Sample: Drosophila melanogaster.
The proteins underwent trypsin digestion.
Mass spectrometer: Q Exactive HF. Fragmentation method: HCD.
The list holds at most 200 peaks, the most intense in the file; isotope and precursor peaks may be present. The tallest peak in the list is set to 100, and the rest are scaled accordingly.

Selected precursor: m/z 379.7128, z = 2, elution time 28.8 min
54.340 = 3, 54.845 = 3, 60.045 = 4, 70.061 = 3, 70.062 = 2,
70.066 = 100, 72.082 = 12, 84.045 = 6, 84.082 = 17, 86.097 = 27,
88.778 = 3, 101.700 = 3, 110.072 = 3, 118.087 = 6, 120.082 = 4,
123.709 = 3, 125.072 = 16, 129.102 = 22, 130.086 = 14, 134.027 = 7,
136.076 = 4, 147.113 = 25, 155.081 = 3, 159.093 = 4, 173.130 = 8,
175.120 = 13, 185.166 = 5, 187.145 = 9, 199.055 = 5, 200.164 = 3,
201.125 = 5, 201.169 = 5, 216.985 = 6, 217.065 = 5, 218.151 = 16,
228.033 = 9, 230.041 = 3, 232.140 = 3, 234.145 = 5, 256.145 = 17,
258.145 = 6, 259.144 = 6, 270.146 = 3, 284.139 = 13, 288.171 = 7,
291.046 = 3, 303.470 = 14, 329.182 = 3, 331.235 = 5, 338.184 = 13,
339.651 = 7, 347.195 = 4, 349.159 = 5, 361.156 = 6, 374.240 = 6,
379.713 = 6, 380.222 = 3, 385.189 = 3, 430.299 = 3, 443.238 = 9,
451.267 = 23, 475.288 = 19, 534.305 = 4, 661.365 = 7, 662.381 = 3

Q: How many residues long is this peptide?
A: The peptide has 7 residues.

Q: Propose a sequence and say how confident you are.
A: PWTGVAK
Match confidence: very high, 98%

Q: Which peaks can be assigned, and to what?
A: Imm-P (70.066); Imm-V (72.082); Imm-K-NH3 (84.082); y1-H2O (129.102); y1-NH3 (130.086); y1 (147.113); Imm-W (159.093); y2-NH3 (201.125); y2 (218.151); a2 (256.145); int. TGV (258.145); b2 (284.139); int. TGVA (329.182); y4 (374.240); prec²⁺ (379.713); b3 (385.189); y5 (475.288); y6 (661.365)